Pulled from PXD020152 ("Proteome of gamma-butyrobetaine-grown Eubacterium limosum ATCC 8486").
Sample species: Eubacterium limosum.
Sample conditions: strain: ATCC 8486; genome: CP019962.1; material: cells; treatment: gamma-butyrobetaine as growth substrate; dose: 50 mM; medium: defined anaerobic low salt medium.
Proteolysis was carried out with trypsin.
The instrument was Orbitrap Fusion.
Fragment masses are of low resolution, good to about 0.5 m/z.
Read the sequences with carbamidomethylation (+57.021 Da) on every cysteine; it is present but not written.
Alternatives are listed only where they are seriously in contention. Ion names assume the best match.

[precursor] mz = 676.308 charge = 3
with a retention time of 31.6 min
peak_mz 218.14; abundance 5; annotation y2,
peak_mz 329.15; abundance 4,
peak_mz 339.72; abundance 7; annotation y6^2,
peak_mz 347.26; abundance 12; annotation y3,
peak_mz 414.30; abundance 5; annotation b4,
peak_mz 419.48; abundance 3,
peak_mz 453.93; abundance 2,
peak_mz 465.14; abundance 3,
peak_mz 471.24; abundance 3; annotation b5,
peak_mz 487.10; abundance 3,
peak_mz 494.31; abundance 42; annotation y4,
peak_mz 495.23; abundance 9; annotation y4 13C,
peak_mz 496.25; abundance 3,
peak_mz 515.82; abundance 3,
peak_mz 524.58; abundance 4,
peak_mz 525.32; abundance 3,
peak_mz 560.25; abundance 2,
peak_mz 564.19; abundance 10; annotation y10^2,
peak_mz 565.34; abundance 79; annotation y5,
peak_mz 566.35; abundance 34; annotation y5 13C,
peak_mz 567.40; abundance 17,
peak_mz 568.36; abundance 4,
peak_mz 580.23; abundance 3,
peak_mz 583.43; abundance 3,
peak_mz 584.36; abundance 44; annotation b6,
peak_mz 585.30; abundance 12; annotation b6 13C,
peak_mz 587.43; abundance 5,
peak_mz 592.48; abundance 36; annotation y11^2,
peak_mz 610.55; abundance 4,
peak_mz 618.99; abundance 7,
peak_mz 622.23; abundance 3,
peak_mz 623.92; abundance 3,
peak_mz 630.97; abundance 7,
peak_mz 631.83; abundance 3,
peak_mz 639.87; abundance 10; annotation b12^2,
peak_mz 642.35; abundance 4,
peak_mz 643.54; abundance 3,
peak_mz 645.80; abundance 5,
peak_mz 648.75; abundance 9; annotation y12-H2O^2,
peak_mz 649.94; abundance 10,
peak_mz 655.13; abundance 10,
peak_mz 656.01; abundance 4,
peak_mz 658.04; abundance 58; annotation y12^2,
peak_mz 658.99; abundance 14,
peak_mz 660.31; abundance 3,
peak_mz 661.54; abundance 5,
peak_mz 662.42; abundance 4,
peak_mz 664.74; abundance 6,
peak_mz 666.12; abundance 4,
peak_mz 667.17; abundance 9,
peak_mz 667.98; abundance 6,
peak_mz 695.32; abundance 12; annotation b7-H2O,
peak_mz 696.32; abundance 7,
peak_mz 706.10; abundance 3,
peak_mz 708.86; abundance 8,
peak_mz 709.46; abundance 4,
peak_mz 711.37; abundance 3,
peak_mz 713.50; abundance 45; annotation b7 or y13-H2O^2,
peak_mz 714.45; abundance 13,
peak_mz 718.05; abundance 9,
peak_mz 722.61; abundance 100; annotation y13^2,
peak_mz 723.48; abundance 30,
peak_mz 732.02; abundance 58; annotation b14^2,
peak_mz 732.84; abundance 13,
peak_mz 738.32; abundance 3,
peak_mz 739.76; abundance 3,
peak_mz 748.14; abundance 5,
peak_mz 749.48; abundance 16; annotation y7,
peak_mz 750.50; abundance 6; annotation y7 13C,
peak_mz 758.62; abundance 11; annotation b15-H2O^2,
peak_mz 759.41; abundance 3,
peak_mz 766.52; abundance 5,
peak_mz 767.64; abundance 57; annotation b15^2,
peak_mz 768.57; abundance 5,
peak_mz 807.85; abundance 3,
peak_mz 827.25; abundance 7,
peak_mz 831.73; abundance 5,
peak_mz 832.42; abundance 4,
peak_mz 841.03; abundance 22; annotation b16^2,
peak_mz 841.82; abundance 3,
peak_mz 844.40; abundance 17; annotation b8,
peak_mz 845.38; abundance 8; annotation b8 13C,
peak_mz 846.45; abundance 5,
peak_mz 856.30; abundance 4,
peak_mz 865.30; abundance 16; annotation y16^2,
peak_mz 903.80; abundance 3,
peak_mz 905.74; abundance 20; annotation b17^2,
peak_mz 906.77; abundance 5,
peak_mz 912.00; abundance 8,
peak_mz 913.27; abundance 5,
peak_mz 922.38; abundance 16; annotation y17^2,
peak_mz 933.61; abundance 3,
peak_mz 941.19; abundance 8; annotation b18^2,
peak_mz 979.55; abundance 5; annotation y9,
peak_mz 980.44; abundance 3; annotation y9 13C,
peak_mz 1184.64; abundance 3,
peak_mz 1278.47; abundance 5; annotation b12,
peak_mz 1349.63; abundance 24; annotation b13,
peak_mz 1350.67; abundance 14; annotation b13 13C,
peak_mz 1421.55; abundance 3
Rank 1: AINDGLEMGM[Oxidation]DDAIAFEAK
Confidence: 0.99
Modified residues: oxidation on M10 | Chemical formula: C85H135N21O32S2 | Theoretical neutral mass: 2025.9023 Da | Explained intensity: 71% | Bond coverage: 16 of 18 | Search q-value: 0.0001 | Observed mass: 2025.902 Da | Order taken from the database: A1-I2